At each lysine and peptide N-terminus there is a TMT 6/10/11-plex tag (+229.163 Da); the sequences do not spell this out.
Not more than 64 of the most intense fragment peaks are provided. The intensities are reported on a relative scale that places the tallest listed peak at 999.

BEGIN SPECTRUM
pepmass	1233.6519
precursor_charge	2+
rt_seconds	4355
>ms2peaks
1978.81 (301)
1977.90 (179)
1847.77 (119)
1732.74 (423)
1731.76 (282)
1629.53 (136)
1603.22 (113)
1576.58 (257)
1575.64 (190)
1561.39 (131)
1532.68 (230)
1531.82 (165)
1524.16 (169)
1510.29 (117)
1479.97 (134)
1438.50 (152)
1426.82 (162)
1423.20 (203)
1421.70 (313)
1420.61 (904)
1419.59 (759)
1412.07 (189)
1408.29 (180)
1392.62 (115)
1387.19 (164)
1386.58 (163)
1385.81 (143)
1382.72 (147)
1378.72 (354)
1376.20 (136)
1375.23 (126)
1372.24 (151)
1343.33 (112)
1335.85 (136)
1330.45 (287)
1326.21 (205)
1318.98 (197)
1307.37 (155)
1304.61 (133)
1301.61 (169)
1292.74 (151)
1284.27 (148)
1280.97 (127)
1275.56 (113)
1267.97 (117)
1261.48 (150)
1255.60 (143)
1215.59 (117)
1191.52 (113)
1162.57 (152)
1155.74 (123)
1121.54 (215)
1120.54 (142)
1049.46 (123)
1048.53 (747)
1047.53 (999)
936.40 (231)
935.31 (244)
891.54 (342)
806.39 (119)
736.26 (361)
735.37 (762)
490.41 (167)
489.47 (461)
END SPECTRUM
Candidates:
1. GWFDAEGQALDGVSISDLK (very strong)
Mods: only the fixed ones | Formula: C105[13C]8H174N24[15N]2O35 | Mass error: +2.0 ppm | Explained intensity: 43% | Cleavages seen: 9 of 18 | Protein match: Replication protein A 70 kDa DNA-binding subunit (RPA1, P27694) | Residues: 413-431 | Species: Homo sapiens
Ion assignments: 489.47: y2, 490.41: y2 iso1, 735.37: b4, 736.26: b4 iso1, 806.39: b5, 891.54: y6, 935.31: b6, 1047.53: y8, 1048.53: y8 iso1, 1120.54: b8, 1162.57: y9, 1191.52: b9, 1275.56: y10, 1304.61: b10, 1419.59: b11, 1531.82: y13, 1575.64: b13, 1731.76: y15, 1977.90: b17

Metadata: The analysed material came from Homo sapiens. Sample details: strain: HEK293T; material: cells; extract: streptavidin pull-down of biotinylated proteins; mixed conditions: BioID2 alone, BioID2-polyGP, -polyGA, -polyPA, -polyGR, -polyPR, pools. Digestion of the proteins employed trypsin. Instrument: Orbitrap Fusion Lumos; fragmentation: CID. Fragment m/z values are accurate only to about 0.5.